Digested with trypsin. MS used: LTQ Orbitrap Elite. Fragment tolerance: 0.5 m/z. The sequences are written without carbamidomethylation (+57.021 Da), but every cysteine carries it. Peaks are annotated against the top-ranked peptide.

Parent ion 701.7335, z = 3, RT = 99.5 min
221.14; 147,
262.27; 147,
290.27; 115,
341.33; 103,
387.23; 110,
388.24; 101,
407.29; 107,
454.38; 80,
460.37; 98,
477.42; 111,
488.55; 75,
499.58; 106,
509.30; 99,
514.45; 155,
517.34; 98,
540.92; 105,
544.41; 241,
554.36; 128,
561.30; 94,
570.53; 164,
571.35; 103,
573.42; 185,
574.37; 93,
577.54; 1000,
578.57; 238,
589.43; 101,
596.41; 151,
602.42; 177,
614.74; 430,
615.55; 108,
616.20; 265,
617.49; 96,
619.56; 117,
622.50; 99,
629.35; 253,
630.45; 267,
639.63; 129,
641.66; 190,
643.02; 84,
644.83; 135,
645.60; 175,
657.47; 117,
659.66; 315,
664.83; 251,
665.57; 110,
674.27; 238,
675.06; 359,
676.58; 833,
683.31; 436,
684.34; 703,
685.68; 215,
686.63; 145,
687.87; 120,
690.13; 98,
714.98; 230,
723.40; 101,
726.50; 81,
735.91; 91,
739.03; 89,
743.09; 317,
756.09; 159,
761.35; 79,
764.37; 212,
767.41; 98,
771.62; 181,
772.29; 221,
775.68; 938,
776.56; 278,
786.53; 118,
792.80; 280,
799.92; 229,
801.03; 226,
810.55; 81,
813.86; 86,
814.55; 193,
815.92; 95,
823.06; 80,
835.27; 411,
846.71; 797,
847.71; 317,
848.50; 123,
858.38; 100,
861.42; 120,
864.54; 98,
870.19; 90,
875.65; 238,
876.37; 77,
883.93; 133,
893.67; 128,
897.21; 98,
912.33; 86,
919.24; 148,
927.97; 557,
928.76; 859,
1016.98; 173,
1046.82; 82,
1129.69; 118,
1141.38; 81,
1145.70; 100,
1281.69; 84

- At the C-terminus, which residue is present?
  Lysine, written K.

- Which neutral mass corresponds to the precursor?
  The expression (m/z − 1.00728) × 3 evaluates to 2102.179 Da.

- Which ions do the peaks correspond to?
    407.29 a4 or y3
  488.55 b5-H2O
  544.41 b10^2+
  577.54 y5
  578.57 y5 isotope
  614.74 y12^2+
  676.58 y6
  743.09 y14^2+
  775.68 y7
  776.56 y7 isotope
  792.80 b16^2+
  799.92 y15^2+
  835.27 y16^2+
  846.71 y8
  847.71 y8 isotope
  875.65 b8
  927.97 y18^2+

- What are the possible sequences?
  TFGEALKQPDGIAVVGIFLK
P(correct): 99%

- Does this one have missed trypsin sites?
  1 left uncut: after K7.

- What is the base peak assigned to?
  m/z 577.54: y5, the last 5 residues (GIFLK), charge 1+.

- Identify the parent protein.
  Carbonic anhydrase 3 (Ca3, P16015), residues 129 to 148.

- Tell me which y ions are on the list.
  y5, y6, y7, y8, y12, y14, y15, y16 and y18.